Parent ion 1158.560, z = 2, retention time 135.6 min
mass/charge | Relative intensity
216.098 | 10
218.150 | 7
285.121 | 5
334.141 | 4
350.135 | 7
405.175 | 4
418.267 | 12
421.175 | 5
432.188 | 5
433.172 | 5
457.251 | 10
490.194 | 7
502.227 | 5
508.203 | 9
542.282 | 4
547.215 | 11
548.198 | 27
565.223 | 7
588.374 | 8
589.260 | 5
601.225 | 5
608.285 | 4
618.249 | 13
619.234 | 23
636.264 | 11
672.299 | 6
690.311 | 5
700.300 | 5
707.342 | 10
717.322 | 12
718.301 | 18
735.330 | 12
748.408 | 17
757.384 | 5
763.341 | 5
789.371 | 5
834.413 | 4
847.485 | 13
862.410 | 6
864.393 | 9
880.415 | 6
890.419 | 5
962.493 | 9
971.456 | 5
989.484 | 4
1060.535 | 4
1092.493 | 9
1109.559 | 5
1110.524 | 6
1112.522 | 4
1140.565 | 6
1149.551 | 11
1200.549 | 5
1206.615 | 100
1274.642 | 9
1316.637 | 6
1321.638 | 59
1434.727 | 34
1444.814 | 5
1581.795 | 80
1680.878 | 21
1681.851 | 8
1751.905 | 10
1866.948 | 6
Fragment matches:
- 218.150: y2
- 418.267: y4
- 588.374: y6
- 748.408: y7
- 847.485: y8
- 962.493: y9
- 1109.559: y10
- 1206.615: y11
- 1321.638: y12
- 1434.727: y13
- 1581.795: y14
- 1680.878: y15
- 1751.905: y16
- 1866.948: y17
- 216.098: b2
- 565.223: b5
- 636.264: b6
- 735.330: b7
- 1110.524: b10
- 285.121: b3-H2O
- 432.188: b4-H2O
- 433.172: b4-NH3
- 547.215: b5-H2O
- 548.198: b5-NH3
- 618.249: b6-H2O
- 619.234: b6-NH3
- 717.322: b7-H2O
- 718.301: b7-NH3
- 864.393: b8-H2O
- 1092.493: b10-H2O
- 1149.551: parent-H2O²⁺
- 334.141: int(FDA)
- 350.135: int(SFD)
Likeliest peptide: QSSFDAVFLDPFDVC(+57.02)GLTVAK - near certain
PTMs: carbamidomethylation on C15
Molecular formula: C105H158N24O33S
Calculated monoisotopic mass: 2315.1144 Da
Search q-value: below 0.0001
Stretches of unproven order: Q1-S2, S3-F4, G16-L17, T18-V19, A20-K21

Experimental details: Sample species: Cricetulus griseus. Proteins were cut into peptides with trypsin. The measurements used Orbitrap Eclipse as the mass spectrometer and HCD for fragmentation.